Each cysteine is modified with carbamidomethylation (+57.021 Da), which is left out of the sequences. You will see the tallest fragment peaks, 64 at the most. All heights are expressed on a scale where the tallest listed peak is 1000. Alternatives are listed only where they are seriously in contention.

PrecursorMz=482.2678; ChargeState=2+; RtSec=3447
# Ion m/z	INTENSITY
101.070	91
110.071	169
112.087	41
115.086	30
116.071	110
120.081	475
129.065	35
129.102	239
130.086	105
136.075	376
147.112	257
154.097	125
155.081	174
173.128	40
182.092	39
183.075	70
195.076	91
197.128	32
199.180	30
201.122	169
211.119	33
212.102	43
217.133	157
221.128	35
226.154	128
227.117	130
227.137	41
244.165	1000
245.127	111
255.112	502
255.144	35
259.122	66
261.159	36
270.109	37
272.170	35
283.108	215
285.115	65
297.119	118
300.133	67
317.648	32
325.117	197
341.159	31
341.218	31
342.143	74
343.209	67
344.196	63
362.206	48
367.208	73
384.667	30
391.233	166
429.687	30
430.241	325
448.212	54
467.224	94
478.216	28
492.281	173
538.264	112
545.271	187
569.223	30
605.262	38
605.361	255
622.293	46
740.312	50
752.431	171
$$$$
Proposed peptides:
* NPFLTFPK | high, 99%
Modifications: none; Formula: C48H70N10O11; Theoretical neutral mass: 962.5226 Da; Error: -1.6 ppm; Intensity explained: 42%; Backbone bonds with an ion: 6 of 7; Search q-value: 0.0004; Order taken from the database: N1-P2
What each peak is:
244.165 y2
120.081 imm F
147.112 y1
605.361 y5
129.102 y1-H2O
492.281 y4
752.431 y6
391.233 y3
226.154 y2-H2O
130.086 y1-NH3
195.076 b2-NH3
342.143 b3-NH3
344.196 internal FLT-H2O
362.206 internal FLT
212.102 b2
227.137 y2-NH3
341.159 b3-H2O

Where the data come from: Experimental condition: material: cell pellet. The digest was prepared with trypsin. The measurements were made on Q Exactive.